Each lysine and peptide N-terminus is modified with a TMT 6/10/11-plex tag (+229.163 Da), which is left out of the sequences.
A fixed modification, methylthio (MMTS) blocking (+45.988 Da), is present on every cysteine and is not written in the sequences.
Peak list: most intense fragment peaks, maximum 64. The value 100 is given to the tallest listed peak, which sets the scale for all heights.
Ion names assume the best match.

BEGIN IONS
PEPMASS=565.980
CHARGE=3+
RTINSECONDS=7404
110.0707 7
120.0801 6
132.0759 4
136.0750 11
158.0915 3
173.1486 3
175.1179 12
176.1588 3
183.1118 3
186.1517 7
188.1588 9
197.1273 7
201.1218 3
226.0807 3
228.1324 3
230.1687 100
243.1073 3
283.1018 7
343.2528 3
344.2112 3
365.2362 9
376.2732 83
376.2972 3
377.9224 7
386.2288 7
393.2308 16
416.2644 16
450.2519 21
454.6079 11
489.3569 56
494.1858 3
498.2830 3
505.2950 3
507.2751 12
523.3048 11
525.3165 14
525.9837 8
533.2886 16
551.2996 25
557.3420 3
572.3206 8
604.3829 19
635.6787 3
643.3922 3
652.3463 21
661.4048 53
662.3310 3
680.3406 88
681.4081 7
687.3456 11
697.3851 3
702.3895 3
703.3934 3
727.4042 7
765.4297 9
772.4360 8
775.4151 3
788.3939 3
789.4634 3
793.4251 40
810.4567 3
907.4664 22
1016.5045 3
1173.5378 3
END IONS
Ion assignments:
376.2732,y(1)
489.3569,y(2)
604.3829,y(3)
661.4048,y(4)
789.4634,y(5)
652.3463,y(10)^2
393.2308,b(1)
450.2519,b(2)
551.2996,b(3)
680.3406,b(4)
793.4251,b(5)
907.4664,b(6)
643.3922,y(4)-H2O
772.4360,y(5)-NH3
386.2288,y(5)-H2O^2
533.2886,b(3)-H2O
662.3310,b(4)-H2O
775.4151,b(5)-H2O
365.2362,a(1)
523.3048,a(3)
765.4297,a(5)
228.1324,internal LN
243.1073,internal NQ
136.0750,imm. Y
230.1687,tag ion
Hits:
* YGTELNQGDLK, probability 0.99
PTMs: only the fixed ones | Molecular formula: C69[13C]8H124N16[15N]2O24 | Theoretical neutral mass: 1694.9245 Da | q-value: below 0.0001 | Order not shown by the fragments: none

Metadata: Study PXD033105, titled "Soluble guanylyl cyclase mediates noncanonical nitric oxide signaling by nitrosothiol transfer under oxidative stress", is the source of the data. The study's record names Mus musculus and Rattus norvegicus. The digesting enzyme was trypsin. Instrument | Q Exactive HF.